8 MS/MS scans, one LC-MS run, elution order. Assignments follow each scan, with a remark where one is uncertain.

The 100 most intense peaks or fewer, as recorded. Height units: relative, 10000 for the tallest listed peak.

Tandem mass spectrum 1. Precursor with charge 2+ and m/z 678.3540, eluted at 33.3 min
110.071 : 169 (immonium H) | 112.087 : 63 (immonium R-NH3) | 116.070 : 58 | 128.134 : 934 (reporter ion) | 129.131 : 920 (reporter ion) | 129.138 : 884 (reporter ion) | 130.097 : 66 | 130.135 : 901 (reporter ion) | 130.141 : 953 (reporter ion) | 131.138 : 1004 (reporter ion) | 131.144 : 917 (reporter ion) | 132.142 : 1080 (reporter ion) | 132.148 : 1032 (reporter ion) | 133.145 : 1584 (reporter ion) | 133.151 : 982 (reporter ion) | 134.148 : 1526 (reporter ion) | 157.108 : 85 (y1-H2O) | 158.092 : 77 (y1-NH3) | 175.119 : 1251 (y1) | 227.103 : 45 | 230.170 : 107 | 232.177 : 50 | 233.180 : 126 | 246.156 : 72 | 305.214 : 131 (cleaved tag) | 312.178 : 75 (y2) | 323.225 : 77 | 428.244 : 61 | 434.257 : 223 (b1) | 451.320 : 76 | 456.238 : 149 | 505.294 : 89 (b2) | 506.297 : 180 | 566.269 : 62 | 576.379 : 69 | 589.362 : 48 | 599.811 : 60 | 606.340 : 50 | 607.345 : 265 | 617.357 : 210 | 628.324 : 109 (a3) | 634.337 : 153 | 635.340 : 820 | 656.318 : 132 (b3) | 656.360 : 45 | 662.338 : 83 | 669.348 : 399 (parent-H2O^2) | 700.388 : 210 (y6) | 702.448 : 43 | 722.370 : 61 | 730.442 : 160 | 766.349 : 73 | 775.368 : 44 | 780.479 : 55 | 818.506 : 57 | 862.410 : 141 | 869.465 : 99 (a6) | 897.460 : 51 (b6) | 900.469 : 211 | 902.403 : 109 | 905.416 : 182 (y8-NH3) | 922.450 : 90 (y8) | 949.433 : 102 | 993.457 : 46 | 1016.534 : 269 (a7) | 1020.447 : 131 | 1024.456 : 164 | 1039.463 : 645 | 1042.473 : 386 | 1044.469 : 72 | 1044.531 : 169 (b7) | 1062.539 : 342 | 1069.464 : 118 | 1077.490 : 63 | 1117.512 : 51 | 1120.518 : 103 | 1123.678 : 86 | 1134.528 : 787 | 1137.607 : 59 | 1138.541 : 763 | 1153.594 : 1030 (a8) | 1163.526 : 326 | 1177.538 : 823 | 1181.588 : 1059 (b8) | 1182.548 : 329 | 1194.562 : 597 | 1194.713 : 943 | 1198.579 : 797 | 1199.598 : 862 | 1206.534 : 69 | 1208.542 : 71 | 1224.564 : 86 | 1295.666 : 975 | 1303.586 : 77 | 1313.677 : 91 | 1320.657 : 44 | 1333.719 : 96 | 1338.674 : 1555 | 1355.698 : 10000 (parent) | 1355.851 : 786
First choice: (+304.21)-EAEAAVFHR and a sodium ion in place of a proton (+21.982 Da), position not fixed by the fragments
Est. probability: 40%

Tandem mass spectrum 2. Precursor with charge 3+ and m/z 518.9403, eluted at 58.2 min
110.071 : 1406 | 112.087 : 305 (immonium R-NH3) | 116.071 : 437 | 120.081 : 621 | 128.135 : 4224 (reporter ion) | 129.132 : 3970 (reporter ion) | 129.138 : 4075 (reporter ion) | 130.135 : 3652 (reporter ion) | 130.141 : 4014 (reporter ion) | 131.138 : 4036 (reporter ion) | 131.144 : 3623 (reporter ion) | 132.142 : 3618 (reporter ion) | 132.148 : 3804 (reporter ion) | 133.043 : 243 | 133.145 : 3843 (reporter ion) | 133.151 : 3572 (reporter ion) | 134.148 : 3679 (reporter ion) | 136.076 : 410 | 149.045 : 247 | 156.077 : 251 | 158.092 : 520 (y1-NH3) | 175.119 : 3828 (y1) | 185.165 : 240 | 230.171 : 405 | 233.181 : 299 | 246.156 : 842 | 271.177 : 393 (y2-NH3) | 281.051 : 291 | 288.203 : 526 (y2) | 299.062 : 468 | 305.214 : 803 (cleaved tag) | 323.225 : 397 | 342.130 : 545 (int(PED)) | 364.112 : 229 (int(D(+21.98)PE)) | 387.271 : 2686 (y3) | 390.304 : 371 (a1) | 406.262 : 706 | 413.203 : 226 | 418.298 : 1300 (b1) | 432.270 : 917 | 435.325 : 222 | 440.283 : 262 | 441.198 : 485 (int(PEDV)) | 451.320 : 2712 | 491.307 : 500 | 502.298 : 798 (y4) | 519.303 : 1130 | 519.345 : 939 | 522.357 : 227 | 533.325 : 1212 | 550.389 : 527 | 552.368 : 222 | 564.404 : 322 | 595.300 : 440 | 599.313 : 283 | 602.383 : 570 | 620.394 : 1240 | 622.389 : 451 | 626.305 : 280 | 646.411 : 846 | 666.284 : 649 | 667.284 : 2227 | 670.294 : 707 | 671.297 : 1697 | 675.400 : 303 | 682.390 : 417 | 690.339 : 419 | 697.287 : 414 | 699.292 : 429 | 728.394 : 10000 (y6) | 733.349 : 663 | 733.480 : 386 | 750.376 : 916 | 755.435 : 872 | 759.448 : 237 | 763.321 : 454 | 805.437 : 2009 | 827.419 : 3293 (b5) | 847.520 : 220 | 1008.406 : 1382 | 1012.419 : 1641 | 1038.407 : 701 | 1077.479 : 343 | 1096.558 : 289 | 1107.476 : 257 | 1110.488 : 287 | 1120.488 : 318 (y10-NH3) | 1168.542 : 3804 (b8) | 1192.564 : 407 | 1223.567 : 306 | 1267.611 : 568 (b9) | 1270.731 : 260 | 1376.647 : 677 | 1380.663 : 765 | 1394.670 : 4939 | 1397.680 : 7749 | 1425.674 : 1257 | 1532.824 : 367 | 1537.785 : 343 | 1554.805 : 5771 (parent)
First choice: (+304.21)-LNGTDPEDVIR with a sodium ion in place of a proton (+21.982 Da); the site is not settled
Est. probability: 90%

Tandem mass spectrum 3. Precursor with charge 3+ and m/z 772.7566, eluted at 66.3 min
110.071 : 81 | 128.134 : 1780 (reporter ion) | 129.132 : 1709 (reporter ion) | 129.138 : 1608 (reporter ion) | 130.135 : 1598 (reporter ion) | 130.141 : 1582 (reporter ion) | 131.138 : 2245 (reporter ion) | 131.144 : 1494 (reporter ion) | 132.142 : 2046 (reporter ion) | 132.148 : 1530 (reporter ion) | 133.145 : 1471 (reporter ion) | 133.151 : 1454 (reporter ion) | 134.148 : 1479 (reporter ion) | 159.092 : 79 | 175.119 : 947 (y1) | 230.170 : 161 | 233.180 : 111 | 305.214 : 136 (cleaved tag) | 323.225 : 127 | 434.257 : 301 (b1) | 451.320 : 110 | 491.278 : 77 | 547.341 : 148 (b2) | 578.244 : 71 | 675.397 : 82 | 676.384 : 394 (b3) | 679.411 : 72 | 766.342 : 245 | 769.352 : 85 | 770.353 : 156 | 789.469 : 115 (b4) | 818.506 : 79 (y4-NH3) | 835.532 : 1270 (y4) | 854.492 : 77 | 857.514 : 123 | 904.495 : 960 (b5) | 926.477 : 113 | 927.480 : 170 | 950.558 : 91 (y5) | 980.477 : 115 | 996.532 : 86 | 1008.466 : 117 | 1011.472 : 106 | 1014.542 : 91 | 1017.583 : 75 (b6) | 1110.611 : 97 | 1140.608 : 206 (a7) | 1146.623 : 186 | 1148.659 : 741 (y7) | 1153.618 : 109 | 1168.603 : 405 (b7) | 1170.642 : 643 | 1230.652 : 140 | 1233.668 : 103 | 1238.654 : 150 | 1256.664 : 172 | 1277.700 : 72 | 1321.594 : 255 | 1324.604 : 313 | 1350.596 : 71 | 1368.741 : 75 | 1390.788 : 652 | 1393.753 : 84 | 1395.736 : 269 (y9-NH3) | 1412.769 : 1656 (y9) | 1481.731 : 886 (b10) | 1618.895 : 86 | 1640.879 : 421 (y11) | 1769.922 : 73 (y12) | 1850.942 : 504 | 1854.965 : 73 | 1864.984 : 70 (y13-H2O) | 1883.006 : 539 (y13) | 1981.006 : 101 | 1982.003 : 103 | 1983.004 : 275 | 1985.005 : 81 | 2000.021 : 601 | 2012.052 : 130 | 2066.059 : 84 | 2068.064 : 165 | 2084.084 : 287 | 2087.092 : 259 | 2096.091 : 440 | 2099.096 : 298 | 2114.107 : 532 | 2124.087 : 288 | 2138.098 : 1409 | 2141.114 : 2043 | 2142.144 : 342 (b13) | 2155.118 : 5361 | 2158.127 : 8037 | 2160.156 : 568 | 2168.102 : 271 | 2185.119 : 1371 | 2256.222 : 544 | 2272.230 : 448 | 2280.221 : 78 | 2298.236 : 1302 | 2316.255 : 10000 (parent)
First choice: (+304.21)-EIEIDIEPTDK(+304.21)VER, carrying a sodium ion in place of a proton (+21.982 Da) at an undetermined site
Est. probability: 90%

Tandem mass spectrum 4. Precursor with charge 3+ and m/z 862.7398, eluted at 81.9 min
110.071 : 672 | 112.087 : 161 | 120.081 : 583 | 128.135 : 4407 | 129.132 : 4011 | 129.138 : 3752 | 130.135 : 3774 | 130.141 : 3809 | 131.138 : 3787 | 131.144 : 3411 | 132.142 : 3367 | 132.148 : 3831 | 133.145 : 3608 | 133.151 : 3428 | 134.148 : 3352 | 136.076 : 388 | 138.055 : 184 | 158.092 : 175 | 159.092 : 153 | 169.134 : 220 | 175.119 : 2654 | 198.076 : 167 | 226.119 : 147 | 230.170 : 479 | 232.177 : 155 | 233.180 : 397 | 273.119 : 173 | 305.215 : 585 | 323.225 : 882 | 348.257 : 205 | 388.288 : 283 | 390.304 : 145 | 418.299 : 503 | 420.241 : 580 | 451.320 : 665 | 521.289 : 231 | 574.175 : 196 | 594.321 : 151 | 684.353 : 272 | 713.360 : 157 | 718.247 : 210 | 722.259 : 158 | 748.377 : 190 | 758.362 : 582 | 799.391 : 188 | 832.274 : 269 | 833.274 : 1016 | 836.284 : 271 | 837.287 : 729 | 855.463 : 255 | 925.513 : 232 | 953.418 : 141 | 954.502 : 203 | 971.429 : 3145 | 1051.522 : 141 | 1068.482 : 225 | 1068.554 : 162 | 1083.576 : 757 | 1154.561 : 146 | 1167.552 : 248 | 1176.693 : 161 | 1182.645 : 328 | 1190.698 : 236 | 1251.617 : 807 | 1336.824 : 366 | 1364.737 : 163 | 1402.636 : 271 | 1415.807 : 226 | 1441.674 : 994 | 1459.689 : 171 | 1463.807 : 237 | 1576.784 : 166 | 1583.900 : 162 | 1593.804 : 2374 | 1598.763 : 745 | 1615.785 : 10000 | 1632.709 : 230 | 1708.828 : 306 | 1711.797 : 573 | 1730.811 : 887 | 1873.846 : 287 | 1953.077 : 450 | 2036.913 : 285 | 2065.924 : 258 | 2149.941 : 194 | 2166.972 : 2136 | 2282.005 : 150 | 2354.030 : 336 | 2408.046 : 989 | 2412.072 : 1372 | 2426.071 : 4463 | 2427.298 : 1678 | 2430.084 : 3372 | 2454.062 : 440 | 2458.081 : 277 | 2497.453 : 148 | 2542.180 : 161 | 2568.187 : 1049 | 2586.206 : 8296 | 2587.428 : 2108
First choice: unassigned

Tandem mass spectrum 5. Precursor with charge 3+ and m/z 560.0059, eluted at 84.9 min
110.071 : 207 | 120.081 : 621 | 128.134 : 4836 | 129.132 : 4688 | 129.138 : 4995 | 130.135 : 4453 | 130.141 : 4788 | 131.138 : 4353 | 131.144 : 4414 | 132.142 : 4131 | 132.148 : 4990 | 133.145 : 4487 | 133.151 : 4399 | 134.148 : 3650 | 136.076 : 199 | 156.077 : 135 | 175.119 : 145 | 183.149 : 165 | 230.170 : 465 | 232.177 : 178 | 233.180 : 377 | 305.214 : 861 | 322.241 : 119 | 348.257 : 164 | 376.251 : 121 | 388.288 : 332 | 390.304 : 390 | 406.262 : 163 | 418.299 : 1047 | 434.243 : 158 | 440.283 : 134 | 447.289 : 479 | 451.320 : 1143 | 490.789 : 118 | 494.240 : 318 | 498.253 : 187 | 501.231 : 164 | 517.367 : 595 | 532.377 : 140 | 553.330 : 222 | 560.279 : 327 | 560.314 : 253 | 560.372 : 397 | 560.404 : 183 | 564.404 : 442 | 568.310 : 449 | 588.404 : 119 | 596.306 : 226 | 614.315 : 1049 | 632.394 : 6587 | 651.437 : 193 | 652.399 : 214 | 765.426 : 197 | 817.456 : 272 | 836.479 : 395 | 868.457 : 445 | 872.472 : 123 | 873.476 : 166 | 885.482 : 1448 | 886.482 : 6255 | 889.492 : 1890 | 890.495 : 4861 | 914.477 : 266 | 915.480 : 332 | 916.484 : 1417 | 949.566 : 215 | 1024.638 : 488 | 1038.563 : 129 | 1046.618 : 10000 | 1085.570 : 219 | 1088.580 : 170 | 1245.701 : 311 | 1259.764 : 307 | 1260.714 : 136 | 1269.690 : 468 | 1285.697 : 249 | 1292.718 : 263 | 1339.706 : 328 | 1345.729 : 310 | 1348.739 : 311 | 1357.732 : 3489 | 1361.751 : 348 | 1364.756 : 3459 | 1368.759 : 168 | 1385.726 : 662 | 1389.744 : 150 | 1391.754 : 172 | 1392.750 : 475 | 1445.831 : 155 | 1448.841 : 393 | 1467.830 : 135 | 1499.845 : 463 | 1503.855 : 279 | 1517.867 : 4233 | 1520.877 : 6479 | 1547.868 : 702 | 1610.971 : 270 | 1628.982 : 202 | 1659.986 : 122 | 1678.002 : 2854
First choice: unassigned

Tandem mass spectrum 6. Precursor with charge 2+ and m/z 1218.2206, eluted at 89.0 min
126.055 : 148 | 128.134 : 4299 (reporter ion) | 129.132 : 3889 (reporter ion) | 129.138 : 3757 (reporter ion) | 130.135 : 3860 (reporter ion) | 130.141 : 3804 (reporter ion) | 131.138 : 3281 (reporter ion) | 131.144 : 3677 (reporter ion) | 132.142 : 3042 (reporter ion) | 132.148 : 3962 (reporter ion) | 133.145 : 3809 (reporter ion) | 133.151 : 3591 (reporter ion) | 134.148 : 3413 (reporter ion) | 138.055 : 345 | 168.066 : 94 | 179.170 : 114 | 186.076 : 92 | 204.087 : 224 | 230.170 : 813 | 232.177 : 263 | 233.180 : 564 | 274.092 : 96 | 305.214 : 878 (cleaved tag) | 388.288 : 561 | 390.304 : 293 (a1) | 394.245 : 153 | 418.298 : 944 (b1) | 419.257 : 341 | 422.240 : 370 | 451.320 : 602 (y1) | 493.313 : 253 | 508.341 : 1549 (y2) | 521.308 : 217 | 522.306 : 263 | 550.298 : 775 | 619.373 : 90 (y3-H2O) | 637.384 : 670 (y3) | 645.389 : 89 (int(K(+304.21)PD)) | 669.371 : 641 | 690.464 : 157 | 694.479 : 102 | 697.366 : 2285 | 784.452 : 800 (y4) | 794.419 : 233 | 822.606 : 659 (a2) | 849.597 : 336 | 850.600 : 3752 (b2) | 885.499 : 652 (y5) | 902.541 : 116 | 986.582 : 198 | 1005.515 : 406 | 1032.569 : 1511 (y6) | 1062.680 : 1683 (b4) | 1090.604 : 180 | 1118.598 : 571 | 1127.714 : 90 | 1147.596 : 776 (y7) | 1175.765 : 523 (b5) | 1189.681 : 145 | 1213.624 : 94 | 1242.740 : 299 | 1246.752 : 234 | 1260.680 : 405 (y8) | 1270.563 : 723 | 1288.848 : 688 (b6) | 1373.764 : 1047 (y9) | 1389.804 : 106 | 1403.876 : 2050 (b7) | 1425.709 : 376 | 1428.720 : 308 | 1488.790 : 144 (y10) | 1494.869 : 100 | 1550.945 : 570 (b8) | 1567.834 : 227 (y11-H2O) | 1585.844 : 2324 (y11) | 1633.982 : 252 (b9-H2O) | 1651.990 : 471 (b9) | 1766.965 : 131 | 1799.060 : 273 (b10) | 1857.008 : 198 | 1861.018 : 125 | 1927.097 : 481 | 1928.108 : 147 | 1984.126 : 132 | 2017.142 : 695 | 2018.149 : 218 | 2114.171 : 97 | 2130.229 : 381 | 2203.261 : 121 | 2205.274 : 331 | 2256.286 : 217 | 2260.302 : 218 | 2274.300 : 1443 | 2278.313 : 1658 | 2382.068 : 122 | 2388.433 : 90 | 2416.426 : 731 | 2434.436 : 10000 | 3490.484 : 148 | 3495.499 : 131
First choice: (+304.21)-LK(+304.21)PDLLDFTFEGK(+304.21)
Est. probability: 99%
Share of listed intensity explained: 69% | Cleavages seen: 12 of 12 | Termini: one end was not made by the enzyme | Order taken from the database: none

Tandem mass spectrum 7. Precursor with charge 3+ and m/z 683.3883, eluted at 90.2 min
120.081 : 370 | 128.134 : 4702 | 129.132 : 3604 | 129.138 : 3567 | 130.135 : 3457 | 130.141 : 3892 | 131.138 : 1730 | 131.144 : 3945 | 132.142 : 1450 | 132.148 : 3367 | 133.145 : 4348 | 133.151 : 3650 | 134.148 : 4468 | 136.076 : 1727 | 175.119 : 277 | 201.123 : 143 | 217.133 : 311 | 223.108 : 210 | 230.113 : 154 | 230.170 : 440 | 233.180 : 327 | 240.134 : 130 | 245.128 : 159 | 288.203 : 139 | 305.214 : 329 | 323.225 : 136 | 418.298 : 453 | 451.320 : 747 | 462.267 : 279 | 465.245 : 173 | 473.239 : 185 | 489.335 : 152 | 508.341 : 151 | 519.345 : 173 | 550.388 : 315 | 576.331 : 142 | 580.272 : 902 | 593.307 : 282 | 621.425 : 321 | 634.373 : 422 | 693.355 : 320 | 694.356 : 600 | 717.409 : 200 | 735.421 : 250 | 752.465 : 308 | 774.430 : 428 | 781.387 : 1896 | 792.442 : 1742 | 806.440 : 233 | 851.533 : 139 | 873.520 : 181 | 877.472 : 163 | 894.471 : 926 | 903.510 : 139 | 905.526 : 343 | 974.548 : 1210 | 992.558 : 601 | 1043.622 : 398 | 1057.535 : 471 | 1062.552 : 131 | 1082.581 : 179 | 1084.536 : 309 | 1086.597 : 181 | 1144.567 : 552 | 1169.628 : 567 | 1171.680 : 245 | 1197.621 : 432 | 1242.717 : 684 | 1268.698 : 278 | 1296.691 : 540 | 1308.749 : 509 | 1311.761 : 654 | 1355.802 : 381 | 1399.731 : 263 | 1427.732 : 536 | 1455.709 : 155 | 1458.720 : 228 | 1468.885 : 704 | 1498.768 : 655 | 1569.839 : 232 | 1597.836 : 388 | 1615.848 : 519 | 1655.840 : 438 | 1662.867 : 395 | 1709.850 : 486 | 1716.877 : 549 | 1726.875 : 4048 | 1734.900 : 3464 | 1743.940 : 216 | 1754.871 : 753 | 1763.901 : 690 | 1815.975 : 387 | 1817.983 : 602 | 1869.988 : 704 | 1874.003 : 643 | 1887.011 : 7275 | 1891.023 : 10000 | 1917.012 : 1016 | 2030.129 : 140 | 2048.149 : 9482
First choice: no confident match

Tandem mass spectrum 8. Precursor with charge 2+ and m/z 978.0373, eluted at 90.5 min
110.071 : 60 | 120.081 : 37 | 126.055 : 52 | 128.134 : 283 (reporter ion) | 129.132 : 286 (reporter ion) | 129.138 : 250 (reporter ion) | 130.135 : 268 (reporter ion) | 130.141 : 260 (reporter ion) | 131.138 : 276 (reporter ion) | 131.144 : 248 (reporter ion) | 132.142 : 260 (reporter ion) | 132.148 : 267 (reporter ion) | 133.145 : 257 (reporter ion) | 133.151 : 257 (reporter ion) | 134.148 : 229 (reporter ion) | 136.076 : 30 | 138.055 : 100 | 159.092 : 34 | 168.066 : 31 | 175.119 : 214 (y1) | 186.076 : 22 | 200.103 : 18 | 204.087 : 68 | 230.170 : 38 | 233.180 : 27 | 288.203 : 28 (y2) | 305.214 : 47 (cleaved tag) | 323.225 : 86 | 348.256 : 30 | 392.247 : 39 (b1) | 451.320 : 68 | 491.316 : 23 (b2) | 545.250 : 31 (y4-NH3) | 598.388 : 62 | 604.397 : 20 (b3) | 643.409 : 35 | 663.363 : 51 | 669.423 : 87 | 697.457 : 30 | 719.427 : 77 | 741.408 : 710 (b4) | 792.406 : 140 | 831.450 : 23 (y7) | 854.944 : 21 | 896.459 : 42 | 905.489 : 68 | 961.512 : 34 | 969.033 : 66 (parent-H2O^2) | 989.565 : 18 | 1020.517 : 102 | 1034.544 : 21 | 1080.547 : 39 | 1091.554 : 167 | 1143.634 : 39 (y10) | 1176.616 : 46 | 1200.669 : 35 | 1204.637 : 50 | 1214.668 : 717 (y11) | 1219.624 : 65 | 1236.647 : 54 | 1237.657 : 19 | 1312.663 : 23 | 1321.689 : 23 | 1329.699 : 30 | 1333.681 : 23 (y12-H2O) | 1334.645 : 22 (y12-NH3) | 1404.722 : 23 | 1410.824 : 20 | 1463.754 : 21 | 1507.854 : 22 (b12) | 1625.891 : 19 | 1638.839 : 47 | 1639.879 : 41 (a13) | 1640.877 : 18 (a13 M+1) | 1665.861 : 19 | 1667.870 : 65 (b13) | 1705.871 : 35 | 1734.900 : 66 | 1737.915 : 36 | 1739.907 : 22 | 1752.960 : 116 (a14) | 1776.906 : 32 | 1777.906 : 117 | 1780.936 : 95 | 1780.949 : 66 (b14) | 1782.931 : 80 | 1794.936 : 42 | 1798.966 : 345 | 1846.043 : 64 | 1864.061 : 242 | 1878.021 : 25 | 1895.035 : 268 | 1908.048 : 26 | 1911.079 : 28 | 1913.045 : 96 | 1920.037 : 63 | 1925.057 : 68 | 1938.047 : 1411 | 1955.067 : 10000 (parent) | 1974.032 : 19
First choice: (+304.21)-SVLDAAQIVGLNC(+57.02)LR with a sodium ion in place of a proton (+21.982 Da) (unlocalised)
Est. probability: 40%

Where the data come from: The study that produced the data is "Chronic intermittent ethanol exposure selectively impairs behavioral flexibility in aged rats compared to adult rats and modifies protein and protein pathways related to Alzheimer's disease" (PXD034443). The sample was prepared from Rattus norvegicus. Sample details: material: hippocampus; time: aged (70 weeks old at start); tmt mix: ethanol gavage and water gavage rats; fraction: 14. For digestion, trypsin was used. Measurements were performed with Q Exactive HF as the instrument.